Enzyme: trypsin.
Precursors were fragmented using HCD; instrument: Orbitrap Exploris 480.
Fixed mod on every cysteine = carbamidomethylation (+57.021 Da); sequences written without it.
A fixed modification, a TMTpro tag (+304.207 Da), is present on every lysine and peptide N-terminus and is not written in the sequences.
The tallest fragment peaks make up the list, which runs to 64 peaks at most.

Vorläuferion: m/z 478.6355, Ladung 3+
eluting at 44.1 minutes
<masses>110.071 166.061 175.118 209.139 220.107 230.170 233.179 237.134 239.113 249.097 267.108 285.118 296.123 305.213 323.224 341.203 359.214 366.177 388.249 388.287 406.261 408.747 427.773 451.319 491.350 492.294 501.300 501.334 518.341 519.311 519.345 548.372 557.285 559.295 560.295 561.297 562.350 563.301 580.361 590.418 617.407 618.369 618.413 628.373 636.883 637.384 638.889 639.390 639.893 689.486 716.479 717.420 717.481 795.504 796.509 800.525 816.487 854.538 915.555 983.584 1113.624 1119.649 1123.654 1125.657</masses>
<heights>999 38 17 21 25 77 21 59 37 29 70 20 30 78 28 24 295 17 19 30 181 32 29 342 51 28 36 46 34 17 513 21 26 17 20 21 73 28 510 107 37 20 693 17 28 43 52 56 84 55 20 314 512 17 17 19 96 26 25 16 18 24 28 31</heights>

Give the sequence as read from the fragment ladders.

For precursor m/z 478.6355 and charge 3+: neutral mass 1432.885 Da.

For the y series, read from the C-terminus and start from water plus a proton (19.018):
y1 451.319: +432.301 = K(+304.21)
y2 580.361: +129.042 = E
y3 717.420: +137.059 = H
y4 816.487: +99.067 = V
y5 915.555: +99.068 = V
From the final y ion to the full peptide (MH+): 518.34 = maybe L/I + T, after taking off the terminal +304.21; order not shown

We read the b series from the N-terminus, starting from a proton (1.007):
b1 406.261: +405.254 = T with the terminal +304.21
b2 519.345: +113.084 = L/I
b3 618.413: +99.068 = V
b4 717.481: +99.068 = V
b5 854.538: +137.057 = H
b6 983.584: +129.046 = E
Subtract the last b ion from the whole peptide (MH+, less water): 432.30 = K(+304.21)

Calculated mass 1432.890 Da; matched peptide TLVVHEK. Telling L from I takes more than these masses.

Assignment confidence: 99%
Ions assigned: {"451.319": "y1+", "580.361": "y2+", "717.420": "y3+", "359.214": "y3++", "816.487": "y4+", "408.747": "y4++", "915.555": "y5+", "406.261": "b1+", "519.345": "b2+", "618.413": "b3+", "717.481": "b4+", "854.538": "b5+", "427.773": "b5++", "983.584": "b6+", "492.294": "b6++", "562.350": "y2-H2O+", "501.334": "b2-H2O+", "491.350": "a2+", "590.418": "a3+", "689.486": "a4+", "209.139": "int. VH-CO", "237.134": "int. VH", "239.113": "int. HE-CO", "249.097": "int. HE-H2O", "267.108": "int. HE", "366.177": "int. VHE", "110.071": "immonium H", "305.213": "whole tag"}